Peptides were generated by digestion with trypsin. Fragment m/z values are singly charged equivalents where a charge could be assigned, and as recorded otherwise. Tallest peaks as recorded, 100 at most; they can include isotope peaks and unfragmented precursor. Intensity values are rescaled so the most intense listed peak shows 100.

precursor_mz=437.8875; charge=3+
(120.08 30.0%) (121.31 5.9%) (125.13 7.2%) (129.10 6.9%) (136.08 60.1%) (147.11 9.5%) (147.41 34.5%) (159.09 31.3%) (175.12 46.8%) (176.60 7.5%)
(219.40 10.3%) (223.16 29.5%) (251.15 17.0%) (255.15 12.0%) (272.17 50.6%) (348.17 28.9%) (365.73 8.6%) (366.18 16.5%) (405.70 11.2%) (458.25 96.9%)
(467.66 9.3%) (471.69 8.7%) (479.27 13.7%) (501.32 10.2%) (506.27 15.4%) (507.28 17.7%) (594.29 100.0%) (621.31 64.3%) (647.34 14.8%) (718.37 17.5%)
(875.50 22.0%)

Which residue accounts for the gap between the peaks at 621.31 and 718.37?
The peaks are 97.06 apart, matching proline (P) with residue mass 97.05.

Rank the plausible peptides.
1. HIDLDPYWPR	near certain

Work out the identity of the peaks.
* 136.08 = immonium Y
* 159.09 = immonium W
* 175.12 = y1
* 223.16 = a2
* 251.15 = b2
* 255.15 = y2-NH3
* 272.17 = y2
* 348.17 = b3-H2O
* 366.18 = b3
* 458.25 = y3
* 479.27 = b4
* 594.29 = b5
* 621.31 = y4
* 718.37 = y5

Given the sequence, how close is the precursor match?
Calc. m/z 437.8875, error -0.1 ppm.